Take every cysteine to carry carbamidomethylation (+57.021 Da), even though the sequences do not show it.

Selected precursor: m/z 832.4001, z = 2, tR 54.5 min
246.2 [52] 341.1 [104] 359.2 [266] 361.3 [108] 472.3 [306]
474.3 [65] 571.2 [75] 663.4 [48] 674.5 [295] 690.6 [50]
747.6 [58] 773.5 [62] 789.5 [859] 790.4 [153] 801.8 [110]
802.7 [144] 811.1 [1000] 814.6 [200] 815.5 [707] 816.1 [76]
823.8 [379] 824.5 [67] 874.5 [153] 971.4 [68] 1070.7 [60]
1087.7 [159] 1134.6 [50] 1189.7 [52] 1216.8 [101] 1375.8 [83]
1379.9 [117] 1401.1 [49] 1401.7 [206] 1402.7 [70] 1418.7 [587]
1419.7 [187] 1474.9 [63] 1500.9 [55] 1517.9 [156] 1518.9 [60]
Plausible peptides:
1. (carb)-GAIYEGRPNGMNDVK (prob. 75%)
2. something unlisted (prob. 25%)
Fragment matches: 246.2: y2; 361.3: y3; 663.4: y6; 690.6: y12^2; 773.5: b7-NH3; 823.8: parent-H2O^2; 874.5: y8; 1070.7: y10-NH3; 1087.7: y10; 1189.7: b11; 1216.8: y11; 1379.9: y12; 1401.7: b13-NH3; 1402.7: b13-NH3+i; 1418.7: b13; 1419.7: b13+i; 1474.9: y13-H2O; 1500.9: b14-NH3; 1517.9: b14; 1518.9: b14+i

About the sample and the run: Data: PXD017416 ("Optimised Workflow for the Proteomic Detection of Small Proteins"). Organism(s): Bacillus subtilis subsp. subtilis str. 168. Recorded for this sample: strain: 168 trp+; material: cells; extract: Lys-C digest; method: LTQ Orbitrap Elite, CID. Fragmentation mode: CID. Fragments were measured at unit resolution, so match them within 0.5 m/z.